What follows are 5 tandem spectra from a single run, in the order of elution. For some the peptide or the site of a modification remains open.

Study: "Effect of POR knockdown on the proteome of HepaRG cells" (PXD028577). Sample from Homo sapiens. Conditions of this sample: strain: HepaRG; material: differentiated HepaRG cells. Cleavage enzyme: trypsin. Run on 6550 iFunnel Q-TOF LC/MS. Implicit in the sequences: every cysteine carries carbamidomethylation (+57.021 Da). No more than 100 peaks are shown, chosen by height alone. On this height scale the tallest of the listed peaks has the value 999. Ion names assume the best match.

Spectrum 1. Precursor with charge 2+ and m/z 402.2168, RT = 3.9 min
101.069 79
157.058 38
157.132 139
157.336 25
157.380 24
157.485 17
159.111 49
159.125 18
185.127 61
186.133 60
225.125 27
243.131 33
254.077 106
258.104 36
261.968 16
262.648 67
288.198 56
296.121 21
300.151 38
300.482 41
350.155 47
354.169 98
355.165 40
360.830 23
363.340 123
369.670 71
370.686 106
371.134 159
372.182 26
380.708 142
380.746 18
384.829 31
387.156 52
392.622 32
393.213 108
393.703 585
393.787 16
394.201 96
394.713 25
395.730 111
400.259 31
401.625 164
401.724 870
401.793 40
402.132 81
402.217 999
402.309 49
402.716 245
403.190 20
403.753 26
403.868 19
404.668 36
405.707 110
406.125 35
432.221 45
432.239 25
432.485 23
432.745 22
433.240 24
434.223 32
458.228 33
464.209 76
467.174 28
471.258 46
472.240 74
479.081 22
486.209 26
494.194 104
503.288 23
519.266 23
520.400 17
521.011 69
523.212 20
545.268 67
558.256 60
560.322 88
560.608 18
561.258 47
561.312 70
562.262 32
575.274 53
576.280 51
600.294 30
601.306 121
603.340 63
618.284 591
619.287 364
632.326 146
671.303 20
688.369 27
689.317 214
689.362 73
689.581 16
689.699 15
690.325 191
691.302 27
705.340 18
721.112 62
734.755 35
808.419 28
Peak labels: none made
Proposed sequence: unknown

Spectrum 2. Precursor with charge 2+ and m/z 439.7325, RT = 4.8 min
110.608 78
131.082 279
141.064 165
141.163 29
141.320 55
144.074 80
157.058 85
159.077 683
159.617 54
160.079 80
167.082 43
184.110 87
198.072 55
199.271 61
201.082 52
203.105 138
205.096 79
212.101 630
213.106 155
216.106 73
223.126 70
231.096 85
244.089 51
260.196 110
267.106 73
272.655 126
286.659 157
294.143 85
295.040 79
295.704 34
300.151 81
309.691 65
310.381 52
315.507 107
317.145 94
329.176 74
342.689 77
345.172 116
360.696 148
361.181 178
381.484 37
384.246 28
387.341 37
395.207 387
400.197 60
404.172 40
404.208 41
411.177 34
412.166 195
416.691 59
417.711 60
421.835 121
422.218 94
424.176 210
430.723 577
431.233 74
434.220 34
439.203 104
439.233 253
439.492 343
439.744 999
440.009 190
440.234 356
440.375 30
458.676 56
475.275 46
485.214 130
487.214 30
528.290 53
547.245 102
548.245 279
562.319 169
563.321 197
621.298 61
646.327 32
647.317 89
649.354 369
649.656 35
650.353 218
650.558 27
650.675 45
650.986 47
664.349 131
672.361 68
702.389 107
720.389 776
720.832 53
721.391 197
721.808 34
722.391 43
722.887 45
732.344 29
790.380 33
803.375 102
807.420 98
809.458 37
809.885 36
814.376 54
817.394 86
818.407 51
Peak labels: 131.082 -> a2, 141.064 -> b2-H2O, 159.077 -> b2, 160.079 -> b2 isotope, 212.101 -> b3-H2O, 213.106 -> b3-H2O isotope, 260.196 -> y2, 272.655 -> y5-H2O 2+, 317.145 -> b4, 360.696 -> y7 2+, 395.207 -> y8-H2O 2+, 404.172 -> b5, 404.208 -> y8 2+, 430.723 -> prec-H2O 2+, 487.214 -> b6-H2O, 562.319 -> y5, 649.354 -> y6, 650.353 -> y6 isotope, 702.389 -> y7-H2O, 720.389 -> y7, 721.391 -> y7 isotope, 722.391 -> y7 2nd isotope, 732.344 -> b8, 790.380 -> y8-NH3, 807.420 -> y8
Proposed sequence: ASASSTNLK, probability 99%
Modifications: none
Calculated monoisotopic mass: 877.4505 Da
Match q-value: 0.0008
Organism: Homo sapiens

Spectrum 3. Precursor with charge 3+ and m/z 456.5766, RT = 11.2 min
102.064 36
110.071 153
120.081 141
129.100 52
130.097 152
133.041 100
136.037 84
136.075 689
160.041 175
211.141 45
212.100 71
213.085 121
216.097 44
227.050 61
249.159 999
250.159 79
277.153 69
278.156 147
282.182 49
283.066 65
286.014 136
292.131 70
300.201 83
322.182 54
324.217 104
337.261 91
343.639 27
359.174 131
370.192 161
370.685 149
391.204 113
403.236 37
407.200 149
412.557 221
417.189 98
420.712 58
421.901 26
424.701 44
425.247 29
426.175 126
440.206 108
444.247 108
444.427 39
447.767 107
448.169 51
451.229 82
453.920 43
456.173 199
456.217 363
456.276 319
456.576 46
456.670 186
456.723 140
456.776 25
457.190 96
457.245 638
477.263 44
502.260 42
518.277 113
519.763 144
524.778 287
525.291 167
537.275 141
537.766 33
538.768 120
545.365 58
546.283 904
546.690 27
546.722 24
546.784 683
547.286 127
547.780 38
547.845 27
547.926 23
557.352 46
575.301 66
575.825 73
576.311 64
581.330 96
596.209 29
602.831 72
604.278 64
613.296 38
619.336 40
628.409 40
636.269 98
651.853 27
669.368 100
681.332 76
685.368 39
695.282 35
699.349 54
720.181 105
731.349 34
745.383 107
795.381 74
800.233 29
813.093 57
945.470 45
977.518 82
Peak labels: none made
Proposed sequence: no peptide assigned

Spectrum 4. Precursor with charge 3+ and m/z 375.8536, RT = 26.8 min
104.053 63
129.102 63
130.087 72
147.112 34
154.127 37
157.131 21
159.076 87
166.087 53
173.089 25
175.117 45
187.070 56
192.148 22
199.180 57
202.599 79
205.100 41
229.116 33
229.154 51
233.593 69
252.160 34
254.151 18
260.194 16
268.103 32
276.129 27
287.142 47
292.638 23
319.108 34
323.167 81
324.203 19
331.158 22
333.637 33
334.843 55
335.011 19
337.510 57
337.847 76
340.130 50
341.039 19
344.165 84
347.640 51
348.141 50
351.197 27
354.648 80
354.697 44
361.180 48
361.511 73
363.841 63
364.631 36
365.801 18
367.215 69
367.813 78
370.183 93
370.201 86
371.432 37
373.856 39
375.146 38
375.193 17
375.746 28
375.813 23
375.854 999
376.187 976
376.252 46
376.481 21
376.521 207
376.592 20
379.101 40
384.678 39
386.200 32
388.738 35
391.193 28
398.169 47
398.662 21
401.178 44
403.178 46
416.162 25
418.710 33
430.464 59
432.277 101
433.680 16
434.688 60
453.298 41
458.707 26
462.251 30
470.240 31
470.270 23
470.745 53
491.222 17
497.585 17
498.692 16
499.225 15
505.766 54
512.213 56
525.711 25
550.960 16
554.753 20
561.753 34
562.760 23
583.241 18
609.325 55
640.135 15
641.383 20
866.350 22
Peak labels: none made
Proposed sequence: unknown

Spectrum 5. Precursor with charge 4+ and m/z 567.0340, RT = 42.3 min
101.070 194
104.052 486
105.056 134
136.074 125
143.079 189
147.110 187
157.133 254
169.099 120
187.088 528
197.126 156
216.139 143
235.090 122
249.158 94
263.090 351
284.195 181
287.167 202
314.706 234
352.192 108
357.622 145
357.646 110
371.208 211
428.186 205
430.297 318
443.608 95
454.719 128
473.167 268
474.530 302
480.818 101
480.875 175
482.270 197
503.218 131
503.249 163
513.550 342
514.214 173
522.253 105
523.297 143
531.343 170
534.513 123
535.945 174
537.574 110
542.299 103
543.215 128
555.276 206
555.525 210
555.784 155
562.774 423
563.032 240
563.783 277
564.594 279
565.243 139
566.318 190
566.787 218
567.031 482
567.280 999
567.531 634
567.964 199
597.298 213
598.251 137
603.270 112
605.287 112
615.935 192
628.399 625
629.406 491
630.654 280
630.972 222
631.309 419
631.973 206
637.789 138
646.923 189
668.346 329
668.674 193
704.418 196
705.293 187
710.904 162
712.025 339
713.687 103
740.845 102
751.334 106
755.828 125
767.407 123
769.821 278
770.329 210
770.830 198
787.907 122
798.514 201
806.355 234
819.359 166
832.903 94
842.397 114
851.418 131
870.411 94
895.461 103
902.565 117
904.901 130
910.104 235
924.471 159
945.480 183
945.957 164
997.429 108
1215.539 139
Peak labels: 101.070 -> immonium Q, 104.052 -> immonium M, 147.110 -> y1, 235.090 -> a2, 263.090 -> b2, 284.195 -> int. LGL, 314.706 -> y6 2+, 430.297 -> y4, 531.343 -> y5, 562.774 -> prec-NH3 4+, 567.031 -> prec 4+, 567.280 -> prec 4+ isotope, 567.531 -> prec 4+ 2nd isotope, 628.399 -> y6, 629.406 -> y6 isotope, 630.654 -> y17 3+, 668.346 -> y18 3+, 668.674 -> y18 3+ isotope, 710.904 -> y13 2+, 712.025 -> y19 3+, 769.821 -> b13 2+, 770.329 -> b13 2+ isotope, 770.830 -> b13 2+ 2nd isotope, 798.514 -> y8, 819.359 -> b14 2+, 851.418 -> y15 2+, 945.480 -> y17 2+
Proposed sequence: MMITSQDVLHSWAVPTLGLK, carrying a potassium ion in place of a proton (+37.956 Da) at an undetermined site, probability 40%